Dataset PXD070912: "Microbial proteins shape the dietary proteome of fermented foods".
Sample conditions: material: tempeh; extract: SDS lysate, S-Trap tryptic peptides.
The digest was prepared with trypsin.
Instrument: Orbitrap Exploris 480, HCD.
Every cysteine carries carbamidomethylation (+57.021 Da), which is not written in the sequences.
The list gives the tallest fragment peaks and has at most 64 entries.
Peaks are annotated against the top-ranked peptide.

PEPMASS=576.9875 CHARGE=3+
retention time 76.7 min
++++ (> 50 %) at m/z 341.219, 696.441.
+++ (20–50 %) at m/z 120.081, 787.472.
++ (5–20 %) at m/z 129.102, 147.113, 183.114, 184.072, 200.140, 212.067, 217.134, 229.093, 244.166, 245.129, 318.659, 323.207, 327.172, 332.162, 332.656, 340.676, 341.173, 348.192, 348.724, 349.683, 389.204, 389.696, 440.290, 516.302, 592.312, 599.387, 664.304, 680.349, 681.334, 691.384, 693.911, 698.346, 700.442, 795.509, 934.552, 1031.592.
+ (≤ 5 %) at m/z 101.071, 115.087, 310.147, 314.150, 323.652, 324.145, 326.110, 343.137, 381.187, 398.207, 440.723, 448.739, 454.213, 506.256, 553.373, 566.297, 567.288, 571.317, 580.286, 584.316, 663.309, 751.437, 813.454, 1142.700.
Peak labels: y(1) +K = 147.113 | y(2) +P = 244.166 | y(3) +P = 341.219 | y(4) +V = 440.290 | y(5) +L = 553.373 | y(6) +F = 700.442 | y(7) +S = 787.472 | y(8) +F = 934.552 | y(9) +P = 1031.592 | y(9)²⁺ = 516.302 | b(5) = 584.316 | b(6)²⁺ +N = 349.683 | b(7)²⁺ +P = 398.207 | y(1)-H2O = 129.102 | y(3)-H2O = 323.207 | b(5)-NH3 = 567.288 | b(6)-H2O = 680.349 | b(6)-NH3 = 681.334 | b(6)-H2O²⁺ = 340.676 | b(6)-NH3²⁺ = 341.173 | b(7)-H2O²⁺ = 389.204 | b(7)-NH3²⁺ = 389.696 | b(9)-H2O²⁺ = 506.256 | b(10)-NH3²⁺ = 580.286 | a(1) = 101.071 | a(2) = 200.140 | parent-NH3³⁺ = 571.317 | PF-CO internal = 217.134 | NN internal = 229.093 | PF internal = 245.129 | PFS-H2O internal = 314.150 | PFS internal = 332.162 | NNN internal = 343.137 | SFL internal = 348.192 | PFSFL internal = 592.312 | PFSFLV internal = 691.384 | imm(F) = 120.081
Likeliest peptide: QVKNNNPFSFLVPPK
Probability correct: 99%
Calculated monoisotopic mass: 1727.9359 Da; Precursor error: +2.8 ppm; Cleavages seen: 10 of 14; Precursor neutral mass: 1727.941 Da